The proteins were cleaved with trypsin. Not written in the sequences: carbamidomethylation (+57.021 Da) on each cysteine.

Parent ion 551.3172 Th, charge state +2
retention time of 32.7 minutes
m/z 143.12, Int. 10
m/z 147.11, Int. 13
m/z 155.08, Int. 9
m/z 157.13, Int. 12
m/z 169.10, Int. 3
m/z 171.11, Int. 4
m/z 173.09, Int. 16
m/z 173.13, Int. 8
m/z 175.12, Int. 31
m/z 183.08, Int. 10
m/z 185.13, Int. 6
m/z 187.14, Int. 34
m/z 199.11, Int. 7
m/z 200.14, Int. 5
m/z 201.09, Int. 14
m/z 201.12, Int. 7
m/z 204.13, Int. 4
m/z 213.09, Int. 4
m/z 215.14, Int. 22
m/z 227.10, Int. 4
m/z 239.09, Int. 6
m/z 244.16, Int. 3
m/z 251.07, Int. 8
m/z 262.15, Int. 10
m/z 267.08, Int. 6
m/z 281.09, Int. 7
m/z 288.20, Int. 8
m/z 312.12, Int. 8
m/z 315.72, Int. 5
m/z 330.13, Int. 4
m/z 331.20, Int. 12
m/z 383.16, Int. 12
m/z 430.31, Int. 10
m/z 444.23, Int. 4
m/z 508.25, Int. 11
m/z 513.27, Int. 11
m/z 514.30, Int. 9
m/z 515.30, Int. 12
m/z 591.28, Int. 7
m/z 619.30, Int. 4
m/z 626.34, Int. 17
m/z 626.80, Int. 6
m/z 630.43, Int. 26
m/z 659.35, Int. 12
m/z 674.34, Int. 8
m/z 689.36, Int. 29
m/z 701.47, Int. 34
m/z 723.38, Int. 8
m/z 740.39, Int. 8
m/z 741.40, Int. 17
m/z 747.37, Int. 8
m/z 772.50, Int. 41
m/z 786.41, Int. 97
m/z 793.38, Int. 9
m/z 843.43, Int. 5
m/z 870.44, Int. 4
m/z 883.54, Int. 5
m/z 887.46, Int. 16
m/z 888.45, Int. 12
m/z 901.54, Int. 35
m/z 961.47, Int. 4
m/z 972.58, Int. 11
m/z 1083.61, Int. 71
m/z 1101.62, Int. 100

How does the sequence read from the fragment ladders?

Precursor at m/z 551.3172 and 2+, hence neutral mass 1100.620 Da.

From a start of water plus a proton (19.018), the y ions read from the C-terminal end:
y1 175.12: +156.10 = R
y2 288.20: +113.08 = L/I
y3 430.31: +142.11 = K(+14.02)
y5 630.43: +200.12 = a gap that fits L/I + S, or T + V (order open)
y6 701.47: +71.04 = A
y7 772.50: +71.03 = A
y8 901.54: +129.04 = E
y9 972.58: +71.04 = A
Taking the last y ion from MH+ leaves 129.05 = E

The b series goes from the N-terminus, and its starting value is a proton (1.007):
b2 201.09: +200.08 = a gap that fits A + E (order open)
b3 330.13: +129.04 = E

Reading, N- to C-terminus: EAEAA<gap 200.12>K[Methyl]LR (unresolved stretches are given as masses). Mass does not tell L from I, so L stands for either.

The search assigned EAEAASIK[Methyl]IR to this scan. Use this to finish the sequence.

200.12: SI, 200.116 by calculation
Total: 1100.619 Da calculated, 1100.620 Da from the precursor.

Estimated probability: 0.90
Ion assignments:
173.09 a2
175.12 y1
183.08 b2-H2O
201.09 b2
288.20 y2
312.12 b3-H2O
315.72 y5++
330.13 b3
383.16 b4-H2O
430.31 y3
630.43 y5
701.47 y6
772.50 y7
883.54 y8-H2O
901.54 y8
972.58 y9
1101.62 precursor